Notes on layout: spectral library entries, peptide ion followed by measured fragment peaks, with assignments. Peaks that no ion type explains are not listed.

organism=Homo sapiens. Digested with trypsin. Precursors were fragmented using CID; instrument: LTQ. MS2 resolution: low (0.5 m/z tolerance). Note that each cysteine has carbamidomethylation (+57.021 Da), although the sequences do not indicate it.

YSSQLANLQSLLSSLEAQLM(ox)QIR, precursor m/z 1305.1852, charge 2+
563.37 18 y(4)
676.52 54 y(5)
804.49 37 y(6)
805.47 21 y(6) iso1
875.61 40 y(7)
1004.83 47 y(8)
1117.71 15 y(9)
1188.67 15 b(11)-NH3
1204.73 83 y(10)
1205.98 68 b(11)
1404.46 72 y(12)
1405.40 73 y(12) iso1
1517.89 17 y(13)
1605.05 33 y(14)
1605.87 100 b(15)
1732.93 38 y(15)
Estimated confidence: 0.99